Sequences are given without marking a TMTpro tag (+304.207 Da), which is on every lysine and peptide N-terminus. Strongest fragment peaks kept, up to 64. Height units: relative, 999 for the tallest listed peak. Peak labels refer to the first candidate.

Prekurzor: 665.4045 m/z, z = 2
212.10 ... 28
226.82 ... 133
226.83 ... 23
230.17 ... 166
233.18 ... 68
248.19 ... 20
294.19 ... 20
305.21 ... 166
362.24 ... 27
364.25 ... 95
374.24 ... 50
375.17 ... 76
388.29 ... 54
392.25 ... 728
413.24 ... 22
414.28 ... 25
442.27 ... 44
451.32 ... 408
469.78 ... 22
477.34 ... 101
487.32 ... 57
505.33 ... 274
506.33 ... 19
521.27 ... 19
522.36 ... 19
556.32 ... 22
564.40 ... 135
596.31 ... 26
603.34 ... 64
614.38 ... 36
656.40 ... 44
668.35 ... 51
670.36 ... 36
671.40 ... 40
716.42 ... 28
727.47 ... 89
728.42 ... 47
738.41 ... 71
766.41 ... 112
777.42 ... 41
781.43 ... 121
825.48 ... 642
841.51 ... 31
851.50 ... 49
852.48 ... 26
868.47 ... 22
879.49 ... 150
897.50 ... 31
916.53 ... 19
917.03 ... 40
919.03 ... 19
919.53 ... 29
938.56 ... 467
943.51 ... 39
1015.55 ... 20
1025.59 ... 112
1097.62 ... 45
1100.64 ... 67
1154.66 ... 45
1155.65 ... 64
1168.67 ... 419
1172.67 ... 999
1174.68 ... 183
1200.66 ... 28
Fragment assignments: 451.32 -> y1+ +K; 614.38 -> y2+ +Y; 671.40 -> y3+ +G; 728.42 -> y4+ +G; 825.48 -> y5+ +P; 413.24 -> y5++; 938.56 -> y6+ +I; 469.78 -> y6++; 392.25 -> b1+ +S; 505.33 -> b2+ +I; 716.42 -> b5+ +PGG; 879.49 -> b6+ +Y; 487.32 -> b2-H2O+; 364.25 -> a1+; 477.34 -> a2+; 851.50 -> a6+; 656.40 -> parent-H2O++; 212.10 -> internal PGG; 375.17 -> internal PGGY; 305.21 -> tag ion
Candidate: SIPGGYK
Estimated confidence: confident, 99%
Could also be: none close
Formula: C49[13C]14H102N10[15N]4O16 | Precursor mass error: -0.4 ppm | Protein match: Lipoprotein (Bd1463, Q6MN03) | Residues the ladder does not order: none

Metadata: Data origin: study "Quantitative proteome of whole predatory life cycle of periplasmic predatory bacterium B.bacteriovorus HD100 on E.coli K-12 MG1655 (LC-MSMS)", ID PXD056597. This sample is of Bdellovibrio bacteriovorus HD100 origin. Sample details: strain: HD100 and K-12 MG1655; material: cell pellet; genotype: wild type; medium: Ca/HEPES buffer. The peptides result from digestion with trypsin. Mass spectrometer used: Orbitrap Fusion Lumos.